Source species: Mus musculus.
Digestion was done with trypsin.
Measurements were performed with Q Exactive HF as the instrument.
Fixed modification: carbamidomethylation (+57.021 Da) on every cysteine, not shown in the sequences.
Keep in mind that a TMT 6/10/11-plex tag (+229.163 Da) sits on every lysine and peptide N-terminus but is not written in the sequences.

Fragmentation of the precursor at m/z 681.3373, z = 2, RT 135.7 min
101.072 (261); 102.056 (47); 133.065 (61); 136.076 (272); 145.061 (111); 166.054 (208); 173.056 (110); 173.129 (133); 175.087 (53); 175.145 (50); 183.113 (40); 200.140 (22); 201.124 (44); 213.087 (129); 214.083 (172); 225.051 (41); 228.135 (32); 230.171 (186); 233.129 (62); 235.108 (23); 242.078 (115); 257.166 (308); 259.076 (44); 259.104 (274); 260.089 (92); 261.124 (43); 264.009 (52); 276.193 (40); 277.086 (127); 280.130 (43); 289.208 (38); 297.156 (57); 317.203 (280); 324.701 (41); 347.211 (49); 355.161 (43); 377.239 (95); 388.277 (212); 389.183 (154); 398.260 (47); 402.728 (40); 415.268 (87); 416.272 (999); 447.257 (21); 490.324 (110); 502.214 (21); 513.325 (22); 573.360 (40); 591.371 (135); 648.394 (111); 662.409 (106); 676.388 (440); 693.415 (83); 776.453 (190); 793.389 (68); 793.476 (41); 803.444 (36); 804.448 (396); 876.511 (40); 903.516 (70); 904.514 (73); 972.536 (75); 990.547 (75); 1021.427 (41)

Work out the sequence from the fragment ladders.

The neutral mass is 1360.660 Da for the 2+ precursor at m/z 681.3373.

b series, read from the N-terminus, starting from a proton (1.007):
b1 377.239: +376.232 = F with the terminal +229.16
b2 490.324: +113.085 = L/I
b3 591.371: +101.047 = T
b4 662.409: +71.038 = A
b5 776.453: +114.044 = N
b6 904.514: +128.061 = Q
Gap between the last b ion and the whole peptide (MH+, less water): 439.14 = a gap, left open

What the steps support is FLTANQ<gap 439.14>; they leave the rest open. L stands for leucine or isoleucine, which have the same mass.

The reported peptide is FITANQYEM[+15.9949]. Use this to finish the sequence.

Gap 439.14 -> YEM[+15.9949] (439.141)
Calculated mass 1360.654 Da; observed 1360.660 Da.

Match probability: 0.99
Fragment ions:
- 101.072: imm. Q
- 102.056: imm. E
- 136.076: imm. Y
- 166.054: y1
- 230.171: intact tag
- 277.086: y2-H2O
- 377.239: b1
- 490.324: b2
- 573.360: b3-H2O
- 591.371: b3
- 662.409: b4
- 776.453: b5
- 876.511: a6
- 904.514: b6